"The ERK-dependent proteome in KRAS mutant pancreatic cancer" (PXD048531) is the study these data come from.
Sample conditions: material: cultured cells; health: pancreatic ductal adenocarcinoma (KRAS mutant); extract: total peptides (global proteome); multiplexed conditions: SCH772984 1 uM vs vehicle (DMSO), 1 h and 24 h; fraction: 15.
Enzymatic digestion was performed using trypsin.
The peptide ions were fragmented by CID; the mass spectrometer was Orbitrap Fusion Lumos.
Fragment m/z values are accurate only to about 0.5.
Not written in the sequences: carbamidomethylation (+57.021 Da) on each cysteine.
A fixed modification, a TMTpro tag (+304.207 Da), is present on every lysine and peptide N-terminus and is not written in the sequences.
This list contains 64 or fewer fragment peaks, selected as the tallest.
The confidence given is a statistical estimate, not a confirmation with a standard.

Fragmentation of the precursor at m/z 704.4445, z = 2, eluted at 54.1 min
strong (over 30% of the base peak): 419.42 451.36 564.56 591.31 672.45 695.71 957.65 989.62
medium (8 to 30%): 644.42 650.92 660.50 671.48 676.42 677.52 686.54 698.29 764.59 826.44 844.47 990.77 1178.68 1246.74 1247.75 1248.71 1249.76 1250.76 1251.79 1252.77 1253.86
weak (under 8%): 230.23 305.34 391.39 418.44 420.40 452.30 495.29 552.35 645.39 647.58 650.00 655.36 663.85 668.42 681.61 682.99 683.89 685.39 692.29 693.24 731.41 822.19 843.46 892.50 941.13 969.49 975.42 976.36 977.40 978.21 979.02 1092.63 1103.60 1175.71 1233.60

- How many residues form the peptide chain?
  7 amino acid residues.

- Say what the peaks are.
  y1 +K	451.36
y2 +L	564.56
y3 +I	677.52
y4 +S	764.59
y6 +PQ	989.62
y6^2+	495.29
b1 +N	419.42
b3 +PQ	644.42
b4 +S	731.41
b5 +I	844.47
b6 +L	957.65
y3-17	660.50
b5-18	826.44
a1	391.39
prec-18^2+	695.71
b1 isotope	420.40
y1 isotope	452.30
b3 isotope	645.39
y6 isotope	990.77

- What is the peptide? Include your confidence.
  - NPQSILK: 85%

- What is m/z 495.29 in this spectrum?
  m/z 495.29, ion y6^2+, the last 6 residues (PQSILK), charge 2+.

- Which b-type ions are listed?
  b1, b3, b4, b5 and b6.

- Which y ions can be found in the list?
  y1, y2, y3, y4 and y6.